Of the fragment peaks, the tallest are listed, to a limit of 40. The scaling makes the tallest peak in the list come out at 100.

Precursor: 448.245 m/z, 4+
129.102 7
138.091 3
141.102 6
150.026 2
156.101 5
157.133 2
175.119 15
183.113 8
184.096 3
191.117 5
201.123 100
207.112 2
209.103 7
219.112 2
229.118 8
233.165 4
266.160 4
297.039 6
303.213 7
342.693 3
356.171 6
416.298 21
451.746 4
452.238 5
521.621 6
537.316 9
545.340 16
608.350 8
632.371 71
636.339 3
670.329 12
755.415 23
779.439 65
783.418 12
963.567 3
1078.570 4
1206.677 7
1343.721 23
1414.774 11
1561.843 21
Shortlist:
#1 DLFAHKDAIFSELKR, 0.99
Modified residues: none
Bond coverage: 10 of 14
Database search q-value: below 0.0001
From protein: Rho-GTPase-activating protein 8 (SMACR_06590, A0A8S9A0T3)
Organism: Sordaria macrospora
Measured neutral mass: 1788.951 Da
Ions assigned: 201.123 -> a2 | 632.371 -> y5 | 779.439 -> y6 | 416.298 -> y3 | 1561.843 -> y13 | 545.340 -> y4 | 175.119 -> y1 | 1414.774 -> y12 | 229.118 -> b2 | 303.213 -> y2 | 209.103 -> int. AH | 1206.677 -> y10 | 356.171 -> int. FAH | 191.117 -> int. FA-CO | 266.160 -> int. HK | 963.567 -> y8 | 219.112 -> int. FA

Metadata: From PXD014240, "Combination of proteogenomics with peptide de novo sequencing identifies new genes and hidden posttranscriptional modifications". Sample source (organism): Sordaria macrospora. The sample: strain: R19027 (wild type); genotype: wild type; genome: PRJNA391581; material: mycelium; time: 7 days; medium: BMM liquid medium; method: trypsin digestion, pH 8. Digestion: trypsin.